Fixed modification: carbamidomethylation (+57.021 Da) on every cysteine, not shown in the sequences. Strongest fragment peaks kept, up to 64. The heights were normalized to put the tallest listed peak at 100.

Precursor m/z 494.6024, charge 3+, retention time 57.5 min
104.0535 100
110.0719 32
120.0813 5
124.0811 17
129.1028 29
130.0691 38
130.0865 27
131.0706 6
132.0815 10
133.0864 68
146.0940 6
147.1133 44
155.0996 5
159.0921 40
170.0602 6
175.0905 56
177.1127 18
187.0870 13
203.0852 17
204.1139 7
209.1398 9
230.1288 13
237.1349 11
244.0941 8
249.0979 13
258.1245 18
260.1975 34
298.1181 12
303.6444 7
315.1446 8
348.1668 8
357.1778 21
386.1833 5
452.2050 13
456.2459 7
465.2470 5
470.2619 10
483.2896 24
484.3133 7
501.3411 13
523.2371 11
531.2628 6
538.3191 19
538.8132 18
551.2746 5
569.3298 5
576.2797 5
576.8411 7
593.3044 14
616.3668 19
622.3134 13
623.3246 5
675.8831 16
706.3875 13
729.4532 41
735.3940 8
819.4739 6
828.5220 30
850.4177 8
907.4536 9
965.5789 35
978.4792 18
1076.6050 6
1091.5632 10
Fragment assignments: 104.05 [Imm-M]; 175.09 [a2]; 147.11 [y1]; 729.45 [y6]; 159.09 [Imm-W]; 965.58 [y8]; 260.20 [y2]; 110.07 [Imm-H]; 828.52 [y7]; 129.10 [y1-H2O]; 130.09 [y1-NH3]; 483.29 [y8++]; 357.18 [internal IDQ]; 616.37 [y5]; 538.32 [y9-H2O++]; 538.81 [y9-NH3++]; 258.12 [internal AW]; 203.09 [b2]; 675.88 [y11++]; 452.21 [internal WQH]; 230.13 [internal AW-CO]; 501.34 [y4]; 237.13 [internal HV]; 470.26 [internal IDQI]; 209.14 [internal HV-CO]; 244.09 [internal DQ]; 315.14 [internal WQ]; 456.25 [internal VIDQ]; 484.31 [y4-NH3]; 1076.61 [y9-NH3]; 386.18 [internal AWQ]; 551.27 [internal WQHV]; 465.25 [internal HVID]
Candidate: MAWQHVIDQIIK
Certainty: very strong, 99%
Formula: C68H108N18O17S | Calculated monoisotopic mass: 1480.7861 Da | Precursor error: -0.5 ppm | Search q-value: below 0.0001 | Protein match: Uncharacterized protein (FUG_LOCUS356196, A0A4U9FCJ0) | Protein positions: 216-227 | Species: Gibberella zeae | Observed mass: 1480.785 Da

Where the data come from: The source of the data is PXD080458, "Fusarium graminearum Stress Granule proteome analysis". The sample is from Fusarium graminearum. Conditions of this sample: extract: stress granule-enriched fraction. Protein digestion was performed with trypsin. Instrument of acquisition: Q Exactive.